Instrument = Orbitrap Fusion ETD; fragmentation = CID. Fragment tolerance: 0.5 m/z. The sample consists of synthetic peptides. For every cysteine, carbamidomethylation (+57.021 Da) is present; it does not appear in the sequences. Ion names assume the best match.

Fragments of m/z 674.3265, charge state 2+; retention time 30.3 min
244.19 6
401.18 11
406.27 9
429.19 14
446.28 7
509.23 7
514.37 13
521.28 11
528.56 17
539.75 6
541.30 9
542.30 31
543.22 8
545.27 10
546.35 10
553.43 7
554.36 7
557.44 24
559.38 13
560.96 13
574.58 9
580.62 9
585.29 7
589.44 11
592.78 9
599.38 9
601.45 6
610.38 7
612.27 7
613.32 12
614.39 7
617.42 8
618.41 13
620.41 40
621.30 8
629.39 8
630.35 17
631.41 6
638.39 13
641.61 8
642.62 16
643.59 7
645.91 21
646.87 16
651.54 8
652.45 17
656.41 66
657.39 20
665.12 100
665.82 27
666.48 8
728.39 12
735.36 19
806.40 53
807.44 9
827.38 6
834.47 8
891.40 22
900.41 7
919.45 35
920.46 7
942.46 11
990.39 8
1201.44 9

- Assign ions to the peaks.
  y3 (406.27) | y4 (521.28) | y5 (620.41) | y6 (735.36) | y7 (806.40) | y8 (919.45) | y10²⁺ (557.44) | y11²⁺ (592.78) | b4 (429.19) | b5 (542.30) | b6 (613.32) | b7 (728.39) | b8 (827.38) | b9 (942.46) | b11 (1201.44) | b11²⁺ (601.45) | a4 (401.18) | a5 (514.37) | a6 (585.29) | precursor-H2O²⁺ (665.12) | b5 isotope (543.22) | y5 isotope (621.30) | y7 isotope (807.44) | y8 isotope (920.46)

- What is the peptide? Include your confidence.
  YAGHLADVDCVK, probability 99%

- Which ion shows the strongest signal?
  The ion observed at m/z 665.12 is precursor-H2O²⁺. It represents the whole peptide after loss of water.

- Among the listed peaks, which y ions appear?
  y3, y4, y5, y6, y7, y8, y10 and y11.

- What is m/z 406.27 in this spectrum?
  Identity of m/z 406.27: y3 - the last 3 residues (CVK), charge 1+.

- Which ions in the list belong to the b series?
  b4, b5, b6, b7, b8, b9 and b11.